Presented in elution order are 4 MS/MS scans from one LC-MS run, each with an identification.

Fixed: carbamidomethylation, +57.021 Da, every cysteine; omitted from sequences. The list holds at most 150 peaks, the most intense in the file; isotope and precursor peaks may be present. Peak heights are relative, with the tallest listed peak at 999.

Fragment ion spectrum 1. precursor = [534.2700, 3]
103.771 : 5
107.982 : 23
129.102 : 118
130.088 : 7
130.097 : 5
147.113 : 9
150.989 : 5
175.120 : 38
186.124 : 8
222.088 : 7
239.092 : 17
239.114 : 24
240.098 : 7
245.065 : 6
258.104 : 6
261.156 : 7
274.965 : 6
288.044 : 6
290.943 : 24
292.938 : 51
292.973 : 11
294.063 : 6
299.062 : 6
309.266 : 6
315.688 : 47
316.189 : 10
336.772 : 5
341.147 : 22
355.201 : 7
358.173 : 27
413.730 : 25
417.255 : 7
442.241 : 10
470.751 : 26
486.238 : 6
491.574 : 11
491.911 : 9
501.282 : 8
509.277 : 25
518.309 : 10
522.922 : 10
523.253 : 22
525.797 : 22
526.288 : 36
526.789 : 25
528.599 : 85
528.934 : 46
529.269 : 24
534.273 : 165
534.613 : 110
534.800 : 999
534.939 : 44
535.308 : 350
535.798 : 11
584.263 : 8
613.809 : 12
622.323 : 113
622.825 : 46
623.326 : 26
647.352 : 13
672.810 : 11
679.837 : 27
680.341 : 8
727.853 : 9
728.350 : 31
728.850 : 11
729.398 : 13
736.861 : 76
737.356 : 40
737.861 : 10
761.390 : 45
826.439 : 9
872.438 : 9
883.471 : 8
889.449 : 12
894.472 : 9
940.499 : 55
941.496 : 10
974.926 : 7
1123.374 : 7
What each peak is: 147.113: y1, 518.309: y4, 647.352: y5, 761.390: y6, 889.449: y7, 509.277: y8++, 622.323: y10++, 679.837: y11++, 736.861: y12++, 491.574: y12+++, 358.173: b3, 584.263: b5, 727.853: b12++, 129.102: y1-H2O, 130.088: y1-NH3, 501.282: y4-NH3, 613.809: y10-NH3++, 728.350: y12-NH3++, 341.147: b3-NH3, 528.599: p-NH3+++, 534.273: p+++, 355.201: internal-PEK, 491.911: y12+++ isotope, 528.934: p-NH3+++ isotope, 529.269: p-NH3+++ 2nd isotope, 622.825: y10++ isotope, 623.326: y10++ 2nd isotope, 680.341: y11++ isotope, 728.850: y12-NH3++ isotope, 737.356: y12++ isotope, 737.861: y12++ 2nd isotope
Sequences that fit:
- KNDPEKQNENTRK (prob. 0.90)
PTMs: none
Chemical formula: C64H109N23O25
Calculated monoisotopic mass: 1599.7965 Da
From protein: Protein SCAF11 (SCAF11, Q99590)
Protein positions: 986-998
Species: Homo sapiens

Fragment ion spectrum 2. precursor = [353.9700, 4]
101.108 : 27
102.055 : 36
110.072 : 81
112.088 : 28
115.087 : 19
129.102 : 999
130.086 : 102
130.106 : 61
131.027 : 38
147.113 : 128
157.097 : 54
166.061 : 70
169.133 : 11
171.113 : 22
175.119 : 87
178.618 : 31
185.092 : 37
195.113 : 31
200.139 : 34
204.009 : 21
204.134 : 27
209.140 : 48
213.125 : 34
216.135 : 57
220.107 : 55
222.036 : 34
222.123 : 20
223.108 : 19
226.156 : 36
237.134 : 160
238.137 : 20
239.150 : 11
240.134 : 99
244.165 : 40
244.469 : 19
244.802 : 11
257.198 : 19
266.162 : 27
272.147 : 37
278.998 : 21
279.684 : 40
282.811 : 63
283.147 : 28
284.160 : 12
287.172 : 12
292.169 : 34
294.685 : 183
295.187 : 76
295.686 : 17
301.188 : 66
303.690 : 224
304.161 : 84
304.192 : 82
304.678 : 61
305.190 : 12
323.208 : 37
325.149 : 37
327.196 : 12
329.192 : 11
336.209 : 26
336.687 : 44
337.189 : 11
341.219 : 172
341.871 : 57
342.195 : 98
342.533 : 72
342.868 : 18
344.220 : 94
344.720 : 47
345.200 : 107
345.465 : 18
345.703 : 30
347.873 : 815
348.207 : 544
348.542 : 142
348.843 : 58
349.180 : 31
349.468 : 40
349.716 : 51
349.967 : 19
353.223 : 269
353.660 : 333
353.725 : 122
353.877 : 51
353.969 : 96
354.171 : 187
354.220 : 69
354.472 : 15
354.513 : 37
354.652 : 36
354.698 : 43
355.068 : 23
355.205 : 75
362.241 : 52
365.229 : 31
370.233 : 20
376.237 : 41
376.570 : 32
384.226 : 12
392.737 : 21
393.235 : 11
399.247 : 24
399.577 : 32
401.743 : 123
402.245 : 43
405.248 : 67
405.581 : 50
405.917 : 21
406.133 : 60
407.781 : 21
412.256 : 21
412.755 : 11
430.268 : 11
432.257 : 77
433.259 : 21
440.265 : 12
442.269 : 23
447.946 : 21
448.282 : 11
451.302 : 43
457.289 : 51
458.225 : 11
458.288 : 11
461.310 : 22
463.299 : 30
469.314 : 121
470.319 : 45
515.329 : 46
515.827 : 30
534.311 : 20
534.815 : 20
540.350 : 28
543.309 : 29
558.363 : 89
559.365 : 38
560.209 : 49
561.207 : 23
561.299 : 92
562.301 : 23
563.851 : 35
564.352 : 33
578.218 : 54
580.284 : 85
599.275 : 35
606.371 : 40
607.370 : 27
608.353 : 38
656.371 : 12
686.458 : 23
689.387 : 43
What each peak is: 147.113: y1, 362.241: y3, 461.310: y4, 558.363: y5, 279.684: y5++, 686.458: y6, 407.781: y7++, 515.329: y9++, 563.851: y10++, 376.237: y10+++, 405.248: y11+++, 447.946: y12+++, 336.209: y12++++, 200.139: b2, 287.172: b3, 384.226: b4, 129.102: y1-H2O, 130.086: y1-NH3, 257.198: y2-H2O, 540.350: y5-H2O, 463.299: y8-NH3++, 349.468: p-H2O++++, 349.716: p-NH3++++, 353.969: p++++, 101.108: immonium K, 130.106: y1-H2O isotope, 349.967: p-NH3++++ isotope, 354.220: p++++ isotope, 354.472: p++++ 2nd isotope, 376.570: y10+++ isotope, 405.581: y11+++ isotope, 405.917: y11+++ 2nd isotope, 448.282: y12+++ isotope, 515.827: y9++ isotope, 559.365: y5 isotope, 564.352: y10++ isotope
Sequences that fit:
- AKSPSQKKPVSKK (prob. 0.90)
PTMs: none
Chemical formula: C62H113N19O18
Calculated monoisotopic mass: 1411.8511 Da
From protein: Core histone macro-H2A.1 (MACROH2A1, O75367)
Protein positions: 136-148
Species: Homo sapiens

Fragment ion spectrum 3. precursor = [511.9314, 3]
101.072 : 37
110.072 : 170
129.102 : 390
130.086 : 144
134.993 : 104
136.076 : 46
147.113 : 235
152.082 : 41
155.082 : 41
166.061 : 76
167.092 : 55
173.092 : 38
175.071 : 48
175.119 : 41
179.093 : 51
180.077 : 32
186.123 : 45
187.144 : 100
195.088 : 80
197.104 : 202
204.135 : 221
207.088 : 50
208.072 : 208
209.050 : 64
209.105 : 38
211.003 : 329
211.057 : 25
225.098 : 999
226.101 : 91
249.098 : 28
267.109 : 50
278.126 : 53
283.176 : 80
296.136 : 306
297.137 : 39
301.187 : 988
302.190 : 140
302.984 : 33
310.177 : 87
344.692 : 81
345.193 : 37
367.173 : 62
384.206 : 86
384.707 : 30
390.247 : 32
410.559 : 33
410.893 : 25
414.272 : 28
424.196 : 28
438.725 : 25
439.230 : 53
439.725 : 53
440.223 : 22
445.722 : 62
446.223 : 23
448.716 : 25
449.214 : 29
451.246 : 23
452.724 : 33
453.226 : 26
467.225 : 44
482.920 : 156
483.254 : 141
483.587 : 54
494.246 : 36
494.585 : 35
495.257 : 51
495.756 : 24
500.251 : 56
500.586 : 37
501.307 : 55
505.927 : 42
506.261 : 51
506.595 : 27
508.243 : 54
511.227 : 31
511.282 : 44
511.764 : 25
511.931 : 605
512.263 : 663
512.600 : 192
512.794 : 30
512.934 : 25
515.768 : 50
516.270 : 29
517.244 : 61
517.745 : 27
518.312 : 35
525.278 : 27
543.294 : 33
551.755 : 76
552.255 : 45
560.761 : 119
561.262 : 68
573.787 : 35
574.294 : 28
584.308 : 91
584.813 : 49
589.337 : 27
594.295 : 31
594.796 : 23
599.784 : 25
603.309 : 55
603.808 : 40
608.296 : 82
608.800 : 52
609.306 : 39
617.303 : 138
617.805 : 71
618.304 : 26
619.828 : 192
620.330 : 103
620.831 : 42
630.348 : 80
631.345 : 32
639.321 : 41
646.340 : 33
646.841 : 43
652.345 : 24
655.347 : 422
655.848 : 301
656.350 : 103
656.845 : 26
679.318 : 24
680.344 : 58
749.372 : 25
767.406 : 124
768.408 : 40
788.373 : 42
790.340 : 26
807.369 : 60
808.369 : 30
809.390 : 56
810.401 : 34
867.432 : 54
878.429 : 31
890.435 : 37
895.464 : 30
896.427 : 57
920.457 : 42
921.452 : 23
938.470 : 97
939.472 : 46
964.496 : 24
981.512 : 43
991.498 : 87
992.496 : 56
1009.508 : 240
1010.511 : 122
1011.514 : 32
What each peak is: 147.113: y1, 204.135: y2, 301.187: y3, 414.272: y4, 501.307: y5, 630.348: y6, 767.406: y7, 384.206: y7++, 895.464: y8, 584.308: y11++, 619.828: y12++, 655.347: y13++, 482.920: y14+++, 225.098: b2, 296.136: b3, 367.173: b4, 424.196: b5, 639.321: b7, 452.724: b9++, 517.244: b10++, 560.761: b11++, 617.303: b12++, 129.102: y1-H2O, 130.086: y1-NH3, 186.123: y2-H2O, 283.176: y3-H2O, 439.230: y8-H2O++, 439.725: y8-NH3++, 646.340: y13-H2O++, 207.088: b2-H2O, 278.126: b3-H2O, 749.372: b8-H2O, 508.243: b10-H2O++, 551.755: b11-H2O++, 608.296: b12-H2O++, 197.104: a2, 505.927: p-H2O+++, 506.261: p-NH3+++, 511.931: p+++, 155.082: internal-PG, 209.105: internal-HA, 249.098: internal-HE-H2O, 267.109: internal-HE, 467.225: internal-HESI, 101.072: immonium Q, 110.072: immonium H, 226.101: b2 isotope, 297.137: b3 isotope, 302.190: y3 isotope, 384.707: y7++ isotope, 440.223: y8-NH3++ isotope, 453.226: b9++ isotope, 483.254: y14+++ isotope, 483.587: y14+++ 2nd isotope, 506.595: p-NH3+++ isotope, 512.263: p+++ isotope, 512.600: p+++ 2nd isotope, 512.934: p+++ 3rd isotope, 517.745: b10++ isotope, 552.255: b11-H2O++ isotope, 561.262: b11++ isotope, 584.813: y11++ isotope, 608.800: b12-H2O++ isotope, 609.306: b12-H2O++ 2nd isotope, 617.805: b12++ isotope, 618.304: b12++ 2nd isotope, 620.330: y12++ isotope, 620.831: y12++ 2nd isotope, 631.345: y6 isotope, 646.841: y13-H2O++ isotope, 655.848: y13++ isotope, 656.350: y13++ 2nd isotope, 768.408: y7 isotope
Sequences that fit:
- SHAAGSKQHESIPGK (prob. 0.99)
PTMs: none
Chemical formula: C64H104N22O22
Calculated monoisotopic mass: 1532.7696 Da
From protein: Immortalization up-regulated protein (IMUP, Q9GZP8)
Protein positions: 68-82
Species: Homo sapiens

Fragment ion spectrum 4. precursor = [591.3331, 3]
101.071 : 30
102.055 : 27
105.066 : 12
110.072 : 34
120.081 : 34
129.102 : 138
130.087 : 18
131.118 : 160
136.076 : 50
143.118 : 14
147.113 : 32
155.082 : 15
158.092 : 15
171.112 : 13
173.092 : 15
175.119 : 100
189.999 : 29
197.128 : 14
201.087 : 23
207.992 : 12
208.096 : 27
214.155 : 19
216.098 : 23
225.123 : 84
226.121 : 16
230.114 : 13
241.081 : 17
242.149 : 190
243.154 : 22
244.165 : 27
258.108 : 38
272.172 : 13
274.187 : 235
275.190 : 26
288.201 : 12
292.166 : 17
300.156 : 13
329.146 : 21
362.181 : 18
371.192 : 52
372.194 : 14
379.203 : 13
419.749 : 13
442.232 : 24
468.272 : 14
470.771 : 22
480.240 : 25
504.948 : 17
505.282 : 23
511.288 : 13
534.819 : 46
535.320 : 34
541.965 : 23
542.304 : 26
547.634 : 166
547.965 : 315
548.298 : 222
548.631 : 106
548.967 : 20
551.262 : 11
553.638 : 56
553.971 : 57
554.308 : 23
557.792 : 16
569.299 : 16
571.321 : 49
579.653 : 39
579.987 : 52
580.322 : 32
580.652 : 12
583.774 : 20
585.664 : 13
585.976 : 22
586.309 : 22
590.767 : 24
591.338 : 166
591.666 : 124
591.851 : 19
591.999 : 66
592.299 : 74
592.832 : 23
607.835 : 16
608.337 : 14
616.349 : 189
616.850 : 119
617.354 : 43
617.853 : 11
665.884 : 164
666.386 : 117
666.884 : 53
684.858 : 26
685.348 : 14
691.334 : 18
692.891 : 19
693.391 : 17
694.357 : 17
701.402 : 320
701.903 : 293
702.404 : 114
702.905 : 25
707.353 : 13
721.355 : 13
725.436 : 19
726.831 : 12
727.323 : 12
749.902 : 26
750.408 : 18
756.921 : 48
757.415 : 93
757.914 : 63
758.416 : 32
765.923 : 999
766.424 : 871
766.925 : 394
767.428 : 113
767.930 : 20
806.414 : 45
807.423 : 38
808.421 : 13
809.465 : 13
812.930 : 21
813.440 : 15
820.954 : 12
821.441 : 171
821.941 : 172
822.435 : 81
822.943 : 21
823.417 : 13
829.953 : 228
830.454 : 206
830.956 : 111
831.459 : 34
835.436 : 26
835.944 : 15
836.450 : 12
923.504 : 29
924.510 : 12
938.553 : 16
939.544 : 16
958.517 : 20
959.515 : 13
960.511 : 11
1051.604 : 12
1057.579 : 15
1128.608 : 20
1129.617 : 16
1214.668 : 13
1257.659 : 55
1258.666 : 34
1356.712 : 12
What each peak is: 175.119: y1, 274.187: y2, 571.321: y5, 470.771: y8++, 534.819: y9++, 616.349: y10++, 665.884: y11++, 701.402: y12++, 765.923: y13++, 829.953: y14++, 553.638: y14+++, 242.149: b2, 371.192: b3, 442.232: b4, 749.902: b13++, 158.092: y1-NH3, 809.465: y7-NH3, 923.504: y8-NH3, 1051.604: y9-NH3, 1214.668: y10-NH3, 607.835: y10-NH3++, 692.891: y12-NH3++, 756.921: y13-H2O++, 757.415: y13-NH3++, 820.954: y14-H2O++, 821.441: y14-NH3++, 225.123: b2-NH3, 214.155: a2, 143.118: internal-AV-CO, 171.112: internal-AV, 173.092: internal-EA-CO, 201.087: internal-EA, 230.114: internal-QE-CO, 258.108: internal-QE, 292.166: internal-YK, 300.156: internal-EAV, 329.146: internal-QEA, 101.071: immonium Q, 102.055: immonium E, 136.076: immonium Y, 243.154: b2 isotope, 275.190: y2 isotope, 372.194: b3 isotope, 535.320: y9++ isotope, 553.971: y14+++ isotope, 554.308: y14+++ 2nd isotope, 608.337: y10-NH3++ isotope, 616.850: y10++ isotope, 617.354: y10++ 2nd isotope, 617.853: y10++ 3rd isotope, 666.386: y11++ isotope, 666.884: y11++ 2nd isotope, 693.391: y12-NH3++ isotope, 701.903: y12++ isotope, 702.404: y12++ 2nd isotope, 702.905: y12++ 3rd isotope, 750.408: b13++ isotope, 757.914: y13-NH3++ isotope, 758.416: y13-NH3++ 2nd isotope, 766.424: y13++ isotope, 766.925: y13++ 2nd isotope, 767.428: y13++ 3rd isotope, 821.941: y14-NH3++ isotope, 830.454: y14++ isotope, 830.956: y14++ 2nd isotope, 831.459: y14++ 3rd isotope, 924.510: y8-NH3 isotope
Sequences that fit:
- IQEAVYKNVRPAEVR (prob. 0.99)
PTMs: none
Chemical formula: C78H130N24O23
Calculated monoisotopic mass: 1770.9741 Da
From protein: Nuclear pore membrane glycoprotein 210 (NUP210, Q8TEM1)
Protein positions: 222-236
Species: Homo sapiens

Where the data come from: Sampled organism(s): Homo sapiens. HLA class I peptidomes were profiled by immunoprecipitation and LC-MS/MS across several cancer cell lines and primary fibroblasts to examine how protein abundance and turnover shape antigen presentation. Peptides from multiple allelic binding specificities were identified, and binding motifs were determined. Fragmentation by HCD.